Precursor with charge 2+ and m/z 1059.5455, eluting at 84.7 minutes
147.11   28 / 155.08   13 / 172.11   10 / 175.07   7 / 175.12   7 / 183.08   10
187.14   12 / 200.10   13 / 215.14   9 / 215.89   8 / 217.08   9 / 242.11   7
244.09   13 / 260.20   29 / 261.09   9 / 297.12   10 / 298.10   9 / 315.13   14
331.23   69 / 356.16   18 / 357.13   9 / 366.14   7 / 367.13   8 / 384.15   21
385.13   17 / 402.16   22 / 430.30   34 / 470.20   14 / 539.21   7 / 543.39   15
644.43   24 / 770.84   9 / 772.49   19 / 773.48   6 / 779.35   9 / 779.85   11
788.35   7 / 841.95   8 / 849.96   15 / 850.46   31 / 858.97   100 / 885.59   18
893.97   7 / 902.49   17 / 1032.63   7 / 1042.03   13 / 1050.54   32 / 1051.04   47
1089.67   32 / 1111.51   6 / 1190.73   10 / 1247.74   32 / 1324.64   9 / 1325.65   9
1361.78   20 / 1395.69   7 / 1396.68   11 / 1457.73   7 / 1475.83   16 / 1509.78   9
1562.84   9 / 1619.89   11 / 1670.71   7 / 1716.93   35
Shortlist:
1. QADSPGSNNGTGFLQTLVALK (99%)
PTMs: none | Molecular formula: C91H148N26O32 | Calculated mass: 2117.0753 Da | Precursor mass error: +0.5 ppm | Explained intensity: 77% | Bond coverage: 15 of 20 | Protein: Phosphoribulokinase (PRK, D8LBI0) | Organism: Ectocarpus siliculosus | Observed mass: 2117.076 Da | Order not fixed by the main ion series: Q1-A2, G6-S7, G10-T11, G12-L14
Fragment ions:
ion	m/z
y_1	147.11
y_2	260.20
y_3	331.23
y_4	430.30
y_5	543.39
y_6	644.43
y_7	772.49
y_10	1089.67
y_12	1247.74
y_13	1361.78
y_14	1475.83
y_16	1619.89
y_17	1716.93
y_17^2+	858.97
y_18^2+	902.49
b_2	200.10
b_3	315.13
b_4	402.16
y_17-H2O^2+	849.96
y_17-NH3^2+	850.46
y_18-NH3^2+	893.97
b_2-NH3	183.08
b_3-H2O	297.12
b_3-NH3	298.10
b_4-H2O	384.15
b_4-NH3	385.13
b_6-NH3	539.21
a_2	172.11
precursor-H2O^2+	1050.54
precursor-NH3^2+	1051.04
int PG	155.08
int TL-CO	187.14
int TL	215.14
int SPG	242.11
int PGSN	356.16
int PGSNN	470.20

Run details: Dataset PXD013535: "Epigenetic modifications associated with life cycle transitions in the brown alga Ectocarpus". The sample is from Ectocarpus siliculosus. Recorded for this sample: strain: Ec32; material: histones from isolated nuclei; extract: acid-extracted histones, SDS-PAGE gel band, protease digest. The sample was digested using trypsin. Recorded with HCD fragmentation (instrument: Q Exactive HF-X).